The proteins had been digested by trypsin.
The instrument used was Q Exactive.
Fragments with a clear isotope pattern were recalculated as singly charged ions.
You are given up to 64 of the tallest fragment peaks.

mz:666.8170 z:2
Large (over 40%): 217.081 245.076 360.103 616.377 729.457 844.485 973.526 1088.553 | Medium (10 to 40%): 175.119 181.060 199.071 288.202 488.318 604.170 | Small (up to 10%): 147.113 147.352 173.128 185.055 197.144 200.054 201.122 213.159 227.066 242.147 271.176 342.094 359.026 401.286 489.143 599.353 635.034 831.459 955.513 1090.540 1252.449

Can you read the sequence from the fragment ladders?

Precursor m/z 666.8170, charge 2+, neutral mass 1331.619 Da.

y-ion ladder, read starting at the C-terminus, from H2O plus a proton (19.018):
y1 175.119: +156.101 = R
y2 288.202: +113.083 = L/I
y3 401.286: +113.084 = L/I
y4 488.318: +87.032 = S
y5 616.377: +128.059 = Q
y6 729.457: +113.080 = L/I
y7 844.485: +115.028 = D
y8 973.526: +129.041 = E
y9 1088.553: +115.027 = D
From: last y ion; to: whole peptide (MH+); difference: 244.07 = a gap consistent with D + E, or M(+15.99) + P

Take a proton (1.007) as the start and read the b series from the N-terminus:
b2 245.076: +244.069 = a gap consistent with D + E, or M(+15.99) + P
b3 360.103: +115.027 = D
b4 489.143: +129.040 = E
b5 604.170: +115.027 = D

Reading, N- to C-terminus: <244.069>DEDLQSLLR (unresolved stretches are given as masses). L stands for leucine or isoleucine, which have the same mass.

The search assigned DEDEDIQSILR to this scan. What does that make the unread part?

DE accounts for the 244.069 gap (calc. 244.070).
The peptide's calculated mass is 1331.620 Da.

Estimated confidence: 99%
Peak annotations: 175.119 = y1+; 288.202 = y2+; 401.286 = y3+; 488.318 = y4+; 616.377 = y5+; 729.457 = y6+; 844.485 = y7+; 973.526 = y8+; 1088.553 = y9+; 245.076 = b2+; 360.103 = b3+; 489.143 = b4+; 604.170 = b5+; 271.176 = y2-NH3+; 599.353 = y5-NH3+; 955.513 = y8-H2O+; 227.066 = b2-H2O+; 342.094 = b3-H2O+; 217.081 = a2+; 173.128 = SI-CO internal; 201.122 = SI internal; 242.147 = IQ internal